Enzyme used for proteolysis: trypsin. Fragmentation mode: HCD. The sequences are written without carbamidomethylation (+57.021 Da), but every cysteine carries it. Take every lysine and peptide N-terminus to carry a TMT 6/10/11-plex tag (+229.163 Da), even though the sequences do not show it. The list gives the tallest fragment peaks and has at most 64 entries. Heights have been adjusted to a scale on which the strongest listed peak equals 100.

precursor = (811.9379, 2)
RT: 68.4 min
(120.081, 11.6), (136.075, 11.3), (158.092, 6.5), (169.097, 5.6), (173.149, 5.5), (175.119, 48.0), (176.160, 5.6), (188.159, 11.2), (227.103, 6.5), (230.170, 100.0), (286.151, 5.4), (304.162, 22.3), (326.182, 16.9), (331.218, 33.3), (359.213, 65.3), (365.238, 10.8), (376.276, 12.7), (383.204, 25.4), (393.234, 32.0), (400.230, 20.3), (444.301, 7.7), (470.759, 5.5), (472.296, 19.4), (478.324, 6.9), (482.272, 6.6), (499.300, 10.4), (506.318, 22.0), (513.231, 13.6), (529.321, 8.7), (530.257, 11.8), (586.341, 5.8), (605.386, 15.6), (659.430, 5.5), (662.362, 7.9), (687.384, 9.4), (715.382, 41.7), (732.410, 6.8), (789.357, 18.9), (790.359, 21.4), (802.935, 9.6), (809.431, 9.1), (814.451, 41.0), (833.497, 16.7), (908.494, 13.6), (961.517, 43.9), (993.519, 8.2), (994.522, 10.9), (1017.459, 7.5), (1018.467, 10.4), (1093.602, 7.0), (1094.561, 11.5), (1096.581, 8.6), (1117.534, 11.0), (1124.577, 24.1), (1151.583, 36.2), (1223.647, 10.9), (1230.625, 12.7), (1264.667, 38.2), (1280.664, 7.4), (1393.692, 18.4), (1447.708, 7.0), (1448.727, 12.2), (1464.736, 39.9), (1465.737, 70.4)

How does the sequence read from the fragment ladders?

A precursor at m/z 811.9379 with charge 2+ means a neutral mass of 1621.861 Da.

y ladder from the C-terminus, baseline water + proton = 19.018:
y1 175.119: +156.101 = R
y? 400.230: +225.111 = a mass that would fit P + Q
y? 499.300: +99.070 = V
y? 662.362: +163.062 = Y
y? 809.431: +147.069 = F
y? 908.494: +99.063 = V
y? 1094.561: +186.067 = a mass that would fit W, or A + D, or E + G
y? 1151.583: +57.022 = G
y? 1264.667: +113.084 = L/I
End of the y ladder to MH+: 358.20 = E with the terminal +229.16

b series from the N-terminal end, starting value H+ (1.007):
b1 359.213: +358.206 = E with the terminal +229.16
b2 472.296: +113.083 = L/I
b3 529.321: +57.025 = G
b4 586.341: +57.020 = G
b5 715.382: +129.041 = E
b6 814.451: +99.069 = V
b7 961.517: +147.066 = F
b8 1124.577: +163.060 = Y
b9 1223.647: +99.070 = V
b10 1280.664: +57.017 = G
Going from the last b ion to the whole peptide (MH+ minus water): 324.19 = a stretch of undetermined residues

Joining the ladders at b 1280.664 and y 175.119: 168.09 = a mass that would fit A + P

Sequence with mass gaps: ELGGEVFYVG[168.09]R. L stands for leucine or isoleucine, which have the same mass.

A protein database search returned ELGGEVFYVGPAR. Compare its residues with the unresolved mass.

- PA: calculated 168.090, observed 168.09
Calculated mass 1621.867 Da; observed 1621.861 Da.

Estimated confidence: confident
Peak assignments: Imm-F at 120.081 | Imm-Y at 136.075 | y(1)-NH3 at 158.092 | PA internal at 169.097 | y(1) at 175.119 | cleaved tag at 230.170 | y(3)-NH3 at 326.182 | a(1) at 331.218 | b(1) at 359.213 | y(4)-NH3 at 383.204 | y(4) at 400.230 | a(2) at 444.301 | b(2) at 472.296 | y(5)-NH3 at 482.272 | y(5) at 499.300 | b(3) at 529.321 | b(4) at 586.341 | y(6) at 662.362 | a(5) at 687.384 | b(5) at 715.382 | parent-H2O++ at 802.935 | y(7) at 809.431 | b(6) at 814.451 | y(8) at 908.494 | b(7) at 961.517 | y(10) at 1094.561 | a(8) at 1096.581 | b(8) at 1124.577 | y(11) at 1151.583 | b(9) at 1223.647 | y(12) at 1264.667 | b(10) at 1280.664